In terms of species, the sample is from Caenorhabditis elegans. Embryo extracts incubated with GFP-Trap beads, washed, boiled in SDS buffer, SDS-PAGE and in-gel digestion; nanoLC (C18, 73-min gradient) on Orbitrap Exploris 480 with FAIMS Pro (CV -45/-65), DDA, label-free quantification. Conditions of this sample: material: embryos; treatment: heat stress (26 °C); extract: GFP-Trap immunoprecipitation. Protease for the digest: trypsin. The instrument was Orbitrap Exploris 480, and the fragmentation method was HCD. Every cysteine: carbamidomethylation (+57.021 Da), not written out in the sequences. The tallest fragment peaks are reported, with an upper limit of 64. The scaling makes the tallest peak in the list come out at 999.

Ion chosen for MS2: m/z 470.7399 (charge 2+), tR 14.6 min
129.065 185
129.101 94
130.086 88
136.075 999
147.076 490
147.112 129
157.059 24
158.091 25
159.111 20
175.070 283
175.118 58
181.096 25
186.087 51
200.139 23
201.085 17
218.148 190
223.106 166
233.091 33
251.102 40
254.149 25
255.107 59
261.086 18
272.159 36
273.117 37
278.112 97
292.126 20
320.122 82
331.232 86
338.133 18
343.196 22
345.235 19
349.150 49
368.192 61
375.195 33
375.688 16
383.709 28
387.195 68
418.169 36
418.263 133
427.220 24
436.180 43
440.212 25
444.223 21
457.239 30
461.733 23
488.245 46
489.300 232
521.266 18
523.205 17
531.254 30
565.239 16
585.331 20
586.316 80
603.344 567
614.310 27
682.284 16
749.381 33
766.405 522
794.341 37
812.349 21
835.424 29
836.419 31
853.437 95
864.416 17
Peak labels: 129.101 -> y1-H2O, 130.086 -> y1-NH3, 136.075 -> imm Y, 147.076 -> a2, 147.112 -> y1, 157.059 -> b2-H2O, 158.091 -> NA-CO internal, 175.070 -> b2, 186.087 -> NA internal, 200.139 -> y2-H2O, 218.148 -> y2, 223.106 -> SY-CO internal, 233.091 -> SY-H2O internal, 251.102 -> SY internal, 254.149 -> ASI-H2O internal, 255.107 -> NAS-H2O internal, 272.159 -> ASI internal, 273.117 -> NAS internal, 278.112 -> YN internal, 320.122 -> b3-H2O, 331.232 -> y3, 338.133 -> b3, 343.196 -> ASIA internal, 349.150 -> YNA internal, 375.195 -> y7-NH3 2+, 383.709 -> y7 2+, 418.263 -> y4, 427.220 -> y8 2+, 436.180 -> SYNA internal, 461.733 -> precursor-H2O 2+, 489.300 -> y5, 585.331 -> y6-H2O, 586.316 -> y6-NH3, 603.344 -> y6, 749.381 -> y7-NH3, 766.405 -> y7, 835.424 -> y8-H2O, 853.437 -> y8
Top hit: SSYNASIAK (99%)
Formula: C40H65N11O15
Theoretical neutral mass: 939.4662 Da
Explained intensity: 85%
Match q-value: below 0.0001
Neutral mass: 939.465 Da
Order taken from the database: none